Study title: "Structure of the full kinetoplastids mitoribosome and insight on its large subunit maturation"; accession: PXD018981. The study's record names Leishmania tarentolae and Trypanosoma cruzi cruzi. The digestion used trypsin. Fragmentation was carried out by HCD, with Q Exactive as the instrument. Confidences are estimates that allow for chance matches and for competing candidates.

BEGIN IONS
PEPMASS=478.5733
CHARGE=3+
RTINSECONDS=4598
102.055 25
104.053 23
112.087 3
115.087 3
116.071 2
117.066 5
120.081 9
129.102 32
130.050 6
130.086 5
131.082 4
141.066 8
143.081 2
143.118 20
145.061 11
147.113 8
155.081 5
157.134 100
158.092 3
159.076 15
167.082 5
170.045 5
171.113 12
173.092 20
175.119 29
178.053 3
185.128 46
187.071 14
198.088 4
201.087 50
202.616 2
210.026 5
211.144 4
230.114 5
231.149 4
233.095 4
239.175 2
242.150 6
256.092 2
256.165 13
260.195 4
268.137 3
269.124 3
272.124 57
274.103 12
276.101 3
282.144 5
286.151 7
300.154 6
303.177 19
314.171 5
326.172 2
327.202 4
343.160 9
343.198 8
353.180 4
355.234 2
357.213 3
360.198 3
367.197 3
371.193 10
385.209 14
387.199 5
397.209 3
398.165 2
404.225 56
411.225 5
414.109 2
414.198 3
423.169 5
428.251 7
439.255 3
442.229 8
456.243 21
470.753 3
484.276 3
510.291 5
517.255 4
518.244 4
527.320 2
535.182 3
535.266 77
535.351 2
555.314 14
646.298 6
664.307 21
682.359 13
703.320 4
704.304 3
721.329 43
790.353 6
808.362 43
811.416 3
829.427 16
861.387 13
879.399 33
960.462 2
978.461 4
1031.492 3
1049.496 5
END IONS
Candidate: ALAEAVASGEMTQR
P(correct): 0.99
Monoisotopic mass: 1432.6980 Da
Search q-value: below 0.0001
From protein: Uncharacterized protein (LtaPh_0302100, A0A640K950)
Residues: 326-339
Taxon: Leishmania tarentolae
Observed mass: 1432.698 Da
Ions assigned:
mz,ion
175.12,y1 +R
303.18,y2 +Q
404.23,y3 +T
202.62,y3^2+
535.27,y4 +M
268.14,y4^2+
664.31,y5 +E
721.33,y6 +G
808.36,y7 +S
879.40,y8 +A
978.46,y9 +V
1049.50,y10 +A
185.13,b2 +AL
256.17,b3 +A
385.21,b4 +E
456.24,b5 +A
555.31,b6 +V
158.09,y1-NH3
286.15,y2-NH3
387.20,y3-NH3
517.26,y4-H2O
646.30,y5-H2O
703.32,y6-H2O
704.30,y6-NH3
790.35,y7-H2O
861.39,y8-H2O
960.46,y9-H2O
1031.49,y10-H2O
367.20,b4-H2O
157.13,a2
357.21,a4
428.25,a5
527.32,a6
117.07,internal SG-CO
131.08,internal AS-CO
141.07,internal AS-H2O
143.12,internal AV-CO
145.06,internal SG
159.08,internal AS
171.11,internal AV
173.09,internal AE-CO
187.07,internal GE
201.09,internal AE
230.11,internal TQ
233.10,internal MT
242.15,internal AVA
256.09,internal SGE-H2O
272.12,internal AEA
274.10,internal SGE
282.14,internal EAV-H2O
300.15,internal EAV
314.17,internal LAE
371.19,internal AEAV
102.06,immonium E
104.05,immonium M
112.09,immonium R-NH3